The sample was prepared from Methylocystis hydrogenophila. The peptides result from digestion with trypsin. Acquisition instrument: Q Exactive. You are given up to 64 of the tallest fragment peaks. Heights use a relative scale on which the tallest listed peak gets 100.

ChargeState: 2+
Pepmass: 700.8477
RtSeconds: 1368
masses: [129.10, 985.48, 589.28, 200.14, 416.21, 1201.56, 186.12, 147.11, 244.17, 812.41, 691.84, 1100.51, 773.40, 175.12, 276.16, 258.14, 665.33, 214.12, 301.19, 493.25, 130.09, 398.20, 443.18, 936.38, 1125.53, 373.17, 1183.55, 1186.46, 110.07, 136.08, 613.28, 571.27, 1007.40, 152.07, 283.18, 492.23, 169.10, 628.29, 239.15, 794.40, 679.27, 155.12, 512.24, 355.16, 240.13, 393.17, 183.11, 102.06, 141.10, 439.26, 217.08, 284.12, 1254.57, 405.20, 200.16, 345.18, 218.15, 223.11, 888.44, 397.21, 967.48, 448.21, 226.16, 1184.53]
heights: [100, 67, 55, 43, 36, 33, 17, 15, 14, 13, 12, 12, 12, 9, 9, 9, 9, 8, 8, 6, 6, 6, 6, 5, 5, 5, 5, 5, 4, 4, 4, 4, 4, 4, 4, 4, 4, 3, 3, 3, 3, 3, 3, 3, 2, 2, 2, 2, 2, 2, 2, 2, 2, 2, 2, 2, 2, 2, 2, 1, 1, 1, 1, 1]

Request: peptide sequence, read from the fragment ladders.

Precursor neutral mass is 1399.681 Da (m/z 700.8477, charge state 2+).

The y ladder begins at 19.018 (water plus a proton) and is read from the C-terminus:
y1 147.11: +128.09 = K
y2 276.16: +129.05 = E
y3 405.20: +129.04 = E
y4 492.23: +87.03 = S
y5 589.28: +97.05 = P
y7 773.40: +184.12 = a gap (could be A + L/I, in either order)
y8 888.44: +115.04 = D
y9 985.48: +97.04 = P
y10 1100.51: +115.03 = D
y11 1201.56: +101.05 = T
From: last y ion; to: whole peptide (MH+); difference: 199.13 = a gap (could be A + K, in either order)

b ladder, read from the N-terminal end, beginning with a proton (1.007):
b2 200.14: +199.13 = a gap (could be A + K, in either order)
b3 301.19: +101.05 = T
b4 416.21: +115.02 = D
b6 628.29: +212.08 = a gap (could be D + P, in either order)
b8 812.41: +184.12 = a gap (could be A + L/I, in either order)

These steps get as far as {199.13}TDPD{184.12}PSEEK, leaving the gaps open.

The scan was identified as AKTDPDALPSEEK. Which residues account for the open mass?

Gap 199.13 -> AK (199.132)
Gap 184.12 -> AL (184.121)
The whole peptide comes to 1399.683 Da, against 1399.681 measured.

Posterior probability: 0.99
Identified fragments: {"102.06": "immonium E", "129.10": "y1-H2O", "130.09": "y1-NH3", "147.11": "y1", "183.11": "b2-NH3", "200.14": "b2", "217.08": "internal TD", "258.14": "y2-H2O", "276.16": "y2", "283.18": "b3-H2O", "284.12": "internal PDA", "301.19": "b3", "345.18": "internal KTD", "397.21": "internal PDAL", "398.20": "b4-H2O", "405.20": "y3", "416.21": "b4", "443.18": "internal PSEE", "492.23": "y4", "493.25": "y9^2", "571.27": "y5-H2O", "589.28": "y5", "628.29": "b6", "665.33": "y12^2", "691.84": "p-H2O^2", "773.40": "y7", "794.40": "b8-H2O", "812.41": "b8", "888.44": "y8", "985.48": "y9", "1100.51": "y10", "1183.55": "y11-H2O", "1184.53": "y11-NH3", "1201.56": "y11"}